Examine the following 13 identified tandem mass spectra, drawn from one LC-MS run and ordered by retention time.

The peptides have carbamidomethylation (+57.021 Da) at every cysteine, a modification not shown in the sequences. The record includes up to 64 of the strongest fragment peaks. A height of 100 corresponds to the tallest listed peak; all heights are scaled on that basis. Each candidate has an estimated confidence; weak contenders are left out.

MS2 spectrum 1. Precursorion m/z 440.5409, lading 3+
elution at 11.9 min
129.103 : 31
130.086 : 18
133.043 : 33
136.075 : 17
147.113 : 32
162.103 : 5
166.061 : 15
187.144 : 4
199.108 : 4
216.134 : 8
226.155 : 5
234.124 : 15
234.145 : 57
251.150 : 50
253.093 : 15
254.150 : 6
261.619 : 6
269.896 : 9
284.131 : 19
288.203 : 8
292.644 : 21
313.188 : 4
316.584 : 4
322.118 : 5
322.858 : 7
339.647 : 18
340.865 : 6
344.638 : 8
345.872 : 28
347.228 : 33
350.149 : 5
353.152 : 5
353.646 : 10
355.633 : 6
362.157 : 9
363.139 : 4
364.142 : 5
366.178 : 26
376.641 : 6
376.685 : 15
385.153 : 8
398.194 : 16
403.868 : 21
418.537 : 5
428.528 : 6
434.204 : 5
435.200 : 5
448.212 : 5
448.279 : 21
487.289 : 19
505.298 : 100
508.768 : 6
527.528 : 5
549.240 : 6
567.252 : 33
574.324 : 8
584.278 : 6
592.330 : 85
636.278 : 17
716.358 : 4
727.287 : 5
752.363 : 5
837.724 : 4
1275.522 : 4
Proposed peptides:
#1 IHDSNCSGTLSK with an M+1 precursor, probability 0.99
Interpreted peaks:
129.103 → y1-18
130.086 → y1-17
133.043 → immonium C(cam)
147.113 → y1
216.134 → y2-18
234.145 → y2
251.150 → b2
253.093 → HD internal
284.131 → b5^2
347.228 → y3
355.633 → b6-17^2
364.142 → b6^2
366.178 → b3
376.685 → y7^2
434.204 → prec-18^3
435.200 → b4-18
448.279 → y4
487.289 → y5-18
505.298 → y5
549.240 → b5-18
567.252 → b5
574.324 → y6-18
592.330 → y6
727.287 → b6
752.363 → y7

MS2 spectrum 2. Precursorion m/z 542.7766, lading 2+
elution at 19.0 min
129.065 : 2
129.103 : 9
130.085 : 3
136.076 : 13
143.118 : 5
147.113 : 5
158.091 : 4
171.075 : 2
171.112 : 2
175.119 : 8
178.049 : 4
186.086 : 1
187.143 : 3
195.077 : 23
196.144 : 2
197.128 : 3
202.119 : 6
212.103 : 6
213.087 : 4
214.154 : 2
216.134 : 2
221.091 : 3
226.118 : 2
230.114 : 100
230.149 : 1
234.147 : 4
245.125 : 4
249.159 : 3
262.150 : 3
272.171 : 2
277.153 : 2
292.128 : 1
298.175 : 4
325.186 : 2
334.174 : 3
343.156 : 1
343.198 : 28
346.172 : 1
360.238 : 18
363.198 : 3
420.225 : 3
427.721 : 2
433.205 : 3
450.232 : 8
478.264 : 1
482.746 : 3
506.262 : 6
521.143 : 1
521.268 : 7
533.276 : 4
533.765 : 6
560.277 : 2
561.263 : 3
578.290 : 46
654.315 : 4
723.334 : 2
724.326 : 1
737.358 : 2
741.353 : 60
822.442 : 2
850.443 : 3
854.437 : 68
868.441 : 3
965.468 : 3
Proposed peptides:
#1 TQLYGASTSR with an M+1 precursor, probability 0.99
Interpreted peaks:
129.065 → GA internal
136.076 → immonium Y
158.091 → y1-17
175.119 → y1
202.119 → a2
212.103 → b2-18
213.087 → b2-17
221.091 → YG internal
230.114 → b2
245.125 → y2-17
249.159 → LY-28 internal
262.150 → y2
277.153 → LY internal
292.128 → YGA internal
325.186 → b3-18
334.174 → LYG internal
343.198 → b3
346.172 → y3-17
363.198 → y3
427.721 → y8^2
433.205 → y4-17
450.232 → y4
478.264 → a4
482.746 → y9-18^2
506.262 → b4
521.268 → y5
533.765 → prec-17^2
560.277 → y6-18
561.263 → y6-17
578.290 → y6
724.326 → y7-17
741.353 → y7
854.437 → y8
965.468 → y9-17

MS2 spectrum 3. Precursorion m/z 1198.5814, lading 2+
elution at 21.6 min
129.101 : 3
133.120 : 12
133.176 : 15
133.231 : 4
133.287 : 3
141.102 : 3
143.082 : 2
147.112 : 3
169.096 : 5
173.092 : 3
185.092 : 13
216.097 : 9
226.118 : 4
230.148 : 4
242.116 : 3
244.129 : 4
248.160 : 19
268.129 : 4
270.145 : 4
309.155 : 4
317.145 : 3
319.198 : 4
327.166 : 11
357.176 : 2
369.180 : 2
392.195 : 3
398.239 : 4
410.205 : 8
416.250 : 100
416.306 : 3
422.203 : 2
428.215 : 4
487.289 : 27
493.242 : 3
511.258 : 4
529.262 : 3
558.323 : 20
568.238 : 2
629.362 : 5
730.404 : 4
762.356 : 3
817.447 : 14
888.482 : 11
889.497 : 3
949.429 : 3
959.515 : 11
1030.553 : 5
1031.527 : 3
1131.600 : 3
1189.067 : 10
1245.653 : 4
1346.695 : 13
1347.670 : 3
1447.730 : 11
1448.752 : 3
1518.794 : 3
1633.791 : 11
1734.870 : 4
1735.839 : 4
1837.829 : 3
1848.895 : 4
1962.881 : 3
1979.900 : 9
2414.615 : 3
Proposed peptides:
#1 AATTTTNTDATTNTAAASTAAAPATK with an M+1 precursor, probability 0.99
Interpreted peaks:
129.101 → y1-18
141.102 → AP-28 internal
143.082 → b2
147.112 → y1
169.096 → AP internal
173.092 → AT internal
216.097 → TN internal
226.118 → b3-18
230.148 → y2-18
244.129 → b3
248.160 → y2
270.145 → PAT internal
317.145 → TTN internal
319.198 → y3
327.166 → b4-18
398.239 → y4-18
416.250 → y4
428.215 → b5-18
487.289 → y5
529.262 → b6-18
558.323 → y6
629.362 → y7
730.404 → y8
762.356 → b8
817.447 → y9
888.482 → y10
959.515 → y11
1030.553 → y12
1131.600 → y13
1189.067 → prec-18^2
1245.653 → y14
1346.695 → y15
1447.730 → y16
1518.794 → y17
1633.791 → y18
1734.870 → y19
1837.829 → b20
1848.895 → y20
1962.881 → b22-17
1979.900 → b22

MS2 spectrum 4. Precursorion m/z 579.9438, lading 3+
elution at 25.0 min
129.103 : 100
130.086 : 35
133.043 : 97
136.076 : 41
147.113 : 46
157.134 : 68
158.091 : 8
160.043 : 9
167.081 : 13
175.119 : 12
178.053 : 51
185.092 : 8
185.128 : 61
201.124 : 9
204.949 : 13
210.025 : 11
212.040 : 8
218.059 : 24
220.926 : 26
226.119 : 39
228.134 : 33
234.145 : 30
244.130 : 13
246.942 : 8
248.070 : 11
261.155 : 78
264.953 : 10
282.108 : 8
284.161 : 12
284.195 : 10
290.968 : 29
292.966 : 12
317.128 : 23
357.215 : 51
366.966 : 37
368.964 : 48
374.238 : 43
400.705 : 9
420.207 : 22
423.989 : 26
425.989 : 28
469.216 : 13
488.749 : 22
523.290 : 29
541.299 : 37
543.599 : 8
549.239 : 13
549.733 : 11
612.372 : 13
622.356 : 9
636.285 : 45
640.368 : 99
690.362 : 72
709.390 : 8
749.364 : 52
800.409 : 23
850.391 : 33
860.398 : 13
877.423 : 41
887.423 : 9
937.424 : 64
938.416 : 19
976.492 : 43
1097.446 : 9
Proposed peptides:
#1 KLDPSVCSCGCVLNK with an M+1 precursor, probability 0.99
Interpreted peaks:
129.103 → y1-18
130.086 → y1-17
133.043 → immonium C(cam)
147.113 → y1
244.130 → y2-17
261.155 → y2
284.161 → PSV internal
317.128 → GCV internal
357.215 → b3
374.238 → y3
400.705 → b7^2
469.216 → y8^2
523.290 → b5-18
541.299 → b5
549.239 → y9^2
612.372 → a6
622.356 → b6-18
640.368 → b6
690.362 → y6
800.409 → b7
850.391 → y7
887.423 → b8
937.424 → y8
1097.446 → y9

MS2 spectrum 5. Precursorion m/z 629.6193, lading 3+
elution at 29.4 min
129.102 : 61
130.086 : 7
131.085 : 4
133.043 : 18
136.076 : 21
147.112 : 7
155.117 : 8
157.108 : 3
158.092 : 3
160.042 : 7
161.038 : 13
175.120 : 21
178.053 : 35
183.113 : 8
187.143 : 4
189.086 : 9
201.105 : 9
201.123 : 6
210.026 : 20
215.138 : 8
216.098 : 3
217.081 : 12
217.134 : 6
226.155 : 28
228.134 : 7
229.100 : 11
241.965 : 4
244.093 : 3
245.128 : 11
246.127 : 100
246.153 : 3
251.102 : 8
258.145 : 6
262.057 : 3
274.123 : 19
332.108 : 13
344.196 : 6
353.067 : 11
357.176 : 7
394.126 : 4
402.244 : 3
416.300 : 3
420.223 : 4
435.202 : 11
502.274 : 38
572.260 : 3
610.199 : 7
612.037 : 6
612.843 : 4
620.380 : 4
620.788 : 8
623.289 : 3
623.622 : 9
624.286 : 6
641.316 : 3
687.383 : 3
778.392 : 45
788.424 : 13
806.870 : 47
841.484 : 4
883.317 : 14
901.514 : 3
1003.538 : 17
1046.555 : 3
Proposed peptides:
#1 CISEDYDPKPFVCQK with an M+1 precursor, probability 0.85
#2 something else, probability 0.15
Interpreted peaks:
129.102 → y1-18
130.086 → y1-17
133.043 → a1
136.076 → immonium Y
147.112 → y1
183.113 → IS-18 internal
189.086 → SE-28 internal
201.123 → IS internal
217.081 → SE internal
217.134 → PF-28 internal
226.155 → PK internal
245.128 → PF internal
246.127 → a2
258.145 → y2-17
274.123 → b2
332.108 → SED internal
344.196 → PFV internal
394.126 → DYD internal
435.202 → y3
502.274 → y8^2
623.289 → prec-18^3
623.622 → prec-18^3 isotope
641.316 → y10^2
778.392 → y6
806.870 → y13^2
883.317 → b7
1003.538 → y8

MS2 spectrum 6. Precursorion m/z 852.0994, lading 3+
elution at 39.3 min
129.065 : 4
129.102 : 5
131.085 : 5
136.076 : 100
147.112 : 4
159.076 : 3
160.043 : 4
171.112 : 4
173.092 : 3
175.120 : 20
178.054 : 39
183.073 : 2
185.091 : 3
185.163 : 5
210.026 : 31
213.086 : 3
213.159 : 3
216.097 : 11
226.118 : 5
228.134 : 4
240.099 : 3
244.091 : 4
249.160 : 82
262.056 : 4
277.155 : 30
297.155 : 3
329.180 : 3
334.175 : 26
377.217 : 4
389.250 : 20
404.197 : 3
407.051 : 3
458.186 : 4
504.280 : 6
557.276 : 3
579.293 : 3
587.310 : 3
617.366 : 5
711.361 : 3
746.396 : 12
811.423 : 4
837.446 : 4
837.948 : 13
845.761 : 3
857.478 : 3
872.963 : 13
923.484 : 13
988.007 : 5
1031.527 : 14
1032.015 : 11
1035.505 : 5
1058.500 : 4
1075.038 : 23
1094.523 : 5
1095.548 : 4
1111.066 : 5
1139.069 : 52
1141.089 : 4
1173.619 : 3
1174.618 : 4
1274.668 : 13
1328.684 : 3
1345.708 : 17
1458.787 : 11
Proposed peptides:
#1 YLGASSETASQLATNANKEIDTIR with an M+1 precursor, probability 0.99
Interpreted peaks:
129.065 → GA internal
136.076 → immonium Y
159.076 → AS internal
171.112 → LG internal
173.092 → TA internal
175.120 → y1
216.097 → SQ internal
249.160 → a2
277.155 → b2
329.180 → SQL internal
334.175 → b3
389.250 → y3
504.280 → y4
587.310 → y10^2
617.366 → y5
746.396 → y6
837.446 → y15^2
837.948 → y15^2 isotope
845.761 → prec-18^3
857.478 → y7-17
872.963 → y16^2
923.484 → y17^2
988.007 → y18^2
1031.527 → y19^2
1075.038 → y20^2
1139.069 → y22^2
1173.619 → y10
1174.618 → y10 isotope
1274.668 → y11
1328.684 → y12-17
1345.708 → y12
1458.787 → y13

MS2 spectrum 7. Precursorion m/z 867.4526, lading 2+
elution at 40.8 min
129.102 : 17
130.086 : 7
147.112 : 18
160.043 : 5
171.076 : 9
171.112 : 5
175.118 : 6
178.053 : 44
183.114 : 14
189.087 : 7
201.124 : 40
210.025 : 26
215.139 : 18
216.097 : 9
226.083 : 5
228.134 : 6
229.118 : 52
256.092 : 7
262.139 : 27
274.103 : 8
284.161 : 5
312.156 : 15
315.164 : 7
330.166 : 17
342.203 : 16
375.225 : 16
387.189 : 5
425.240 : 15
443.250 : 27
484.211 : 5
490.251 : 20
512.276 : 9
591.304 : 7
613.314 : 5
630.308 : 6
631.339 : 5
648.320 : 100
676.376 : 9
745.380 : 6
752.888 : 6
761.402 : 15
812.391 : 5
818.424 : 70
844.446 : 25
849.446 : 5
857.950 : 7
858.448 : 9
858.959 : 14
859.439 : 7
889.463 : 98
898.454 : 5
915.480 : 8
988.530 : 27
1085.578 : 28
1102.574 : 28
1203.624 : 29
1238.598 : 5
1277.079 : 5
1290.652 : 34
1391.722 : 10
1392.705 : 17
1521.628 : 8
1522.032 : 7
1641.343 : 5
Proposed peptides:
#1 LDITSTNVAGIGTDLDK with an M+1 precursor, probability 0.99
Interpreted peaks:
129.102 → y1-18
130.086 → y1-17
147.112 → y1
171.076 → TS-18 internal
171.112 → VA internal
189.087 → TS internal
201.124 → a2
215.139 → IT internal
216.097 → TN internal
228.134 → VAG internal
229.118 → b2
256.092 → GTD-18 internal
262.139 → y2
274.103 → GTD internal
312.156 → DIT-18 internal
315.164 → TNV internal
330.166 → DIT internal
342.203 → b3
375.225 → y3
387.189 → IGTD internal
425.240 → b4-18
443.250 → b4
490.251 → y4
512.276 → b5-18
591.304 → y5
613.314 → b6-18
630.308 → y6-18
648.320 → y6
745.380 → b7
752.888 → y15^2
761.402 → y7
818.424 → y8
844.446 → b8
857.950 → prec-18^2
858.448 → prec-17^2
889.463 → y9
898.454 → b9-17
915.480 → b9
988.530 → y10
1085.578 → b11
1102.574 → y11
1203.624 → y12
1290.652 → y13

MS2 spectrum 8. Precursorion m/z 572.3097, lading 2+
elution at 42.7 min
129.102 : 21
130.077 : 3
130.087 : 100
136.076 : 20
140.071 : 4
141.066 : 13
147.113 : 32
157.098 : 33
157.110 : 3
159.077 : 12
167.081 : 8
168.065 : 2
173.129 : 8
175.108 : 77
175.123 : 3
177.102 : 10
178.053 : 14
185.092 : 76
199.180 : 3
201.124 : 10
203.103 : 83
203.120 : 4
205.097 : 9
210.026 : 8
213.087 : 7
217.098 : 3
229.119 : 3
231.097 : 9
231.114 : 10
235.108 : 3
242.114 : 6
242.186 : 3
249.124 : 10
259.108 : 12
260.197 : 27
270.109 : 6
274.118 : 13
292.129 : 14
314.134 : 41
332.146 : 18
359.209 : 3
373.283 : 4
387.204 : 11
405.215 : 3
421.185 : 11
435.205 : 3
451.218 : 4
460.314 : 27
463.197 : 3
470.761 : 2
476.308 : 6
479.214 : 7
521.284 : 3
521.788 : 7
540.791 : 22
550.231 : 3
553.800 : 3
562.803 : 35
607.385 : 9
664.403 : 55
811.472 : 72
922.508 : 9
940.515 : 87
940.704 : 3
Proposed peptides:
#1 TTEFGFSILK with an M+1 precursor, probability 0.99
Interpreted peaks:
129.102 → y1-18
130.087 → y1-17
147.113 → y1
173.129 → SI-28 internal
175.108 → a2
177.102 → FG-28 internal
185.092 → b2-18
201.124 → SI internal
203.103 → b2
205.097 → FG internal
213.087 → TE-18 internal
217.098 → FS-18 internal
231.097 → TE internal
235.108 → FS internal
242.186 → y2-18
260.197 → y2
274.118 → GFS-18 internal
292.129 → GFS internal
314.134 → b3-18
332.146 → b3
373.283 → y3
405.215 → GFSI internal
451.218 → a4
460.314 → y4
470.761 → y8^2
479.214 → b4
521.284 → y9^2
521.788 → y9^2 isotope
562.803 → prec-18^2
607.385 → y5
664.403 → y6
811.472 → y7
922.508 → y8-18
940.515 → y8

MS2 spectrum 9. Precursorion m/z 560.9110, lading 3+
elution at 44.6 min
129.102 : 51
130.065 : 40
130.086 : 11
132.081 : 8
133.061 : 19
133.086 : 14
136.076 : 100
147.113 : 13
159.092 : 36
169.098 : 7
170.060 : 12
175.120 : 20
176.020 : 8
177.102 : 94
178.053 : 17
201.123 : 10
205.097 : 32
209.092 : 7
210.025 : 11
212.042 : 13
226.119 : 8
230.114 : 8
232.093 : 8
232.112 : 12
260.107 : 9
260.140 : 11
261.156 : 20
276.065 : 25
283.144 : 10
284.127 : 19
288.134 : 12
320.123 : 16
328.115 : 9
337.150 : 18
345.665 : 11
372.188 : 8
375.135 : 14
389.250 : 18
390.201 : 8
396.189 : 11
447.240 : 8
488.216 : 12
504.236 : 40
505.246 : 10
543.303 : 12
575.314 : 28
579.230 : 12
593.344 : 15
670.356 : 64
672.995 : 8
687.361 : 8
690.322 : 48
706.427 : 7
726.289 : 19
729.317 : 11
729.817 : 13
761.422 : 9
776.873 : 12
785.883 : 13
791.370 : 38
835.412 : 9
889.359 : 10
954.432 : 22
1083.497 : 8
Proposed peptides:
#1 GFDCVFYTWNENK with an M+1 precursor, probability 0.99
Interpreted peaks:
129.102 → y1-18
130.086 → y1-17
136.076 → immonium Y
147.113 → y1
159.092 → immonium W
177.102 → a2
205.097 → b2
232.112 → CV-28 internal
260.107 → CV internal
260.140 → TW-28 internal
261.156 → y2
276.065 → DC internal
288.134 → TW internal
320.123 → b3
337.150 → y5-17^2
345.665 → y5^2
372.188 → y3-18
375.135 → DCV internal
390.201 → y3
396.189 → y6^2
504.236 → y4
579.230 → b5
690.322 → y5
726.289 → b6
729.317 → y11-18^2
729.817 → y11-17^2
791.370 → y6
889.359 → b7
954.432 → y7
1083.497 → y8-18

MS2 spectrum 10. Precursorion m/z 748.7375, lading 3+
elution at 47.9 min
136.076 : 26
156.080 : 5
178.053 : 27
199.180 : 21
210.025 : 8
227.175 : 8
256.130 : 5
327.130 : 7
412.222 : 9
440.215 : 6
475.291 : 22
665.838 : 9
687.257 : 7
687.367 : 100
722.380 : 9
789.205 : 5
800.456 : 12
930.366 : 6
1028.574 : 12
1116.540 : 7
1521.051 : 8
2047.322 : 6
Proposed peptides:
#1 LIFQSVQEGNVDLIPDGGITK with an M+1 precursor, probability 0.90
Interpreted peaks:
199.180 → a2
227.175 → b2
327.130 → PDGG internal
440.215 → PDGGI internal
475.291 → y5
687.367 → y7
800.456 → y8
1028.574 → y10

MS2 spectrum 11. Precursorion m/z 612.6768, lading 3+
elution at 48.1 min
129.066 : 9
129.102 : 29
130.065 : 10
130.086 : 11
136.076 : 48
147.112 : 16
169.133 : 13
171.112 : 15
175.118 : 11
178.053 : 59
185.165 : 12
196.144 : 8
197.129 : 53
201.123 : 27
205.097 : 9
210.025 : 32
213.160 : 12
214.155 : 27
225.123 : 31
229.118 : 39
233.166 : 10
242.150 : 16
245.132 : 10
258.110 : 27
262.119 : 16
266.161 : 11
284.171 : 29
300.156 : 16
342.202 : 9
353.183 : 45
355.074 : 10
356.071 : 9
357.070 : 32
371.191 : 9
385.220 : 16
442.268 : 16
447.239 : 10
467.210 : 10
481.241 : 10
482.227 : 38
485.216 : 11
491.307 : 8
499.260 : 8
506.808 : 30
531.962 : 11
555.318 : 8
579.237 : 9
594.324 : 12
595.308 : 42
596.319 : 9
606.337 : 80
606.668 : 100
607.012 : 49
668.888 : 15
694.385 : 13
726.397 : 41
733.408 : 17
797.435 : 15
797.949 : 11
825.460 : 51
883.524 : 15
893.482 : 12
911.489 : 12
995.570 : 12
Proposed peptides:
#1 QIQELVEAVVLPMTHK with an M+1 precursor, probability 0.99
Interpreted peaks:
129.102 → y1-18
130.086 → y1-17
147.112 → y1
171.112 → AV internal
185.165 → LV-28 internal
201.123 → VE-28 internal
213.160 → LV internal
214.155 → a2
225.123 → b2-17
229.118 → VE internal
242.150 → b2
258.110 → QE internal
266.161 → y2-18
284.171 → y2
300.156 → VEA internal
342.202 → ELV internal
353.183 → b3-17
371.191 → IQE internal
385.220 → y3
467.210 → PMTH internal
481.241 → b4-18
482.227 → b4-17
531.962 → y14^3
594.324 → b5-18
595.308 → b5-17
606.337 → prec-18^3
606.668 → prec-17^3
668.888 → y12^2
694.385 → b6-17
726.397 → y6
733.408 → y13^2
797.435 → y14^2
825.460 → y7
893.482 → b8-18
911.489 → b8
995.570 → y9

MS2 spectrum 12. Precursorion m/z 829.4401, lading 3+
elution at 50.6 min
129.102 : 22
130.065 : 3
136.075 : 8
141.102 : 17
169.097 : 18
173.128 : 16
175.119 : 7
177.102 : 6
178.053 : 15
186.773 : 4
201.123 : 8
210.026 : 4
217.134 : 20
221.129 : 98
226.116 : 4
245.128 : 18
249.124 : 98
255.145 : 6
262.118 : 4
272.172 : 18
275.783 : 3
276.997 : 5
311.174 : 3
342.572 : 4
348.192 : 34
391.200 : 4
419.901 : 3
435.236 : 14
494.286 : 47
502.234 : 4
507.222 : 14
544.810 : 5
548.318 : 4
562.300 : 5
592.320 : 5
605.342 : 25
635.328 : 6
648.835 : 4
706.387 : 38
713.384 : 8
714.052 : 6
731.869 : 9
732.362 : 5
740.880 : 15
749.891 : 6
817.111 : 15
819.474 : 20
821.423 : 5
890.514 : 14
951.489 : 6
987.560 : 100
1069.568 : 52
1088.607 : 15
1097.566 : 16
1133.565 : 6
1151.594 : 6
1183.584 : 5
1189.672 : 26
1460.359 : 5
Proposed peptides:
#1 TFVPFFDKNSITTPAITGLYPR with an M+1 precursor, probability 0.99
Interpreted peaks:
136.075 → immonium Y
141.102 → PA-28 internal
169.097 → PA internal
173.128 → SI-28 internal
175.119 → y1
201.123 → SI internal
217.134 → PF-28 internal
221.129 → a2
245.128 → PF internal
249.124 → b2
255.145 → y2-17
272.172 → y2
348.192 → b3
391.200 → FDK internal
435.236 → y3
494.286 → y9^2
507.222 → PFFD internal
544.810 → y10^2
548.318 → y4
592.320 → b5
605.342 → y5
648.835 → b11^2
706.387 → y6
713.384 → y19^3
740.880 → b13-18^2
749.891 → b13^2
819.474 → y7
890.514 → y8
987.560 → y9
1069.568 → y19^2
1088.607 → y10
1183.584 → b10
1189.672 → y11

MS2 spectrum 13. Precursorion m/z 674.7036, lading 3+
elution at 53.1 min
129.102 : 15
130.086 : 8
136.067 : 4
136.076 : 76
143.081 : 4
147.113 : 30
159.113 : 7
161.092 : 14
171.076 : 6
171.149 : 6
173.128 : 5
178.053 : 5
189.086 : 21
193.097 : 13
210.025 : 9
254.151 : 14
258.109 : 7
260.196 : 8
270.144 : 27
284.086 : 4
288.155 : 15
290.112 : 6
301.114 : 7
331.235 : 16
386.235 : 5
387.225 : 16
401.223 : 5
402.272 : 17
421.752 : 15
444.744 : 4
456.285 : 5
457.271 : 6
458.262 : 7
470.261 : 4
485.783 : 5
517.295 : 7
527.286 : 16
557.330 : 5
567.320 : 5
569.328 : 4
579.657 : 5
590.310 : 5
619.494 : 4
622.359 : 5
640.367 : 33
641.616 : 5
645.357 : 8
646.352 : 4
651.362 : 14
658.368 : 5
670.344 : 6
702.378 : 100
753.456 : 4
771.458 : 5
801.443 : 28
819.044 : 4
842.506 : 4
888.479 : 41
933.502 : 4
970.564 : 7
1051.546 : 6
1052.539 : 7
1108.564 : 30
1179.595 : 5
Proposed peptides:
#1 TSVVASIIAAGYSVGQDAAIK with an M+1 precursor, probability 0.99
Interpreted peaks:
129.102 → y1-18
130.086 → y1-17
136.076 → immonium Y
143.081 → AA internal
147.113 → y1
161.092 → a2
171.076 → b2-18
189.086 → b2
258.109 → DAA internal
260.196 → y2
270.144 → b3-18
288.155 → b3
301.114 → GQD internal
331.235 → y3
387.225 → b4
401.223 → y8^2
402.272 → y4
444.744 → y9^2
458.262 → b5
517.295 → y5
527.286 → b6-18
590.310 → y12^2
640.367 → b7-18
645.357 → y6
658.368 → b7
702.378 → y7
753.456 → b8-18
771.458 → b8
801.443 → y8
842.506 → b9
888.479 → y9
970.564 → b11
1051.546 → y10
1108.564 → y11
1179.595 → y12

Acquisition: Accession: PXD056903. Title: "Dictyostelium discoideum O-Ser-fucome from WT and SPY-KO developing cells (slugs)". The sample was prepared from Dictyostelium discoideum. Sample conditions: strain: AX3; genotype: wild type; treatment: immunoprecipitation with anti-O-Ser-fucose antibody; extract: anti-FOS immunoprecipitate. The protease here was trypsin. Instrument: Q Exactive Plus (fragmentation by HCD).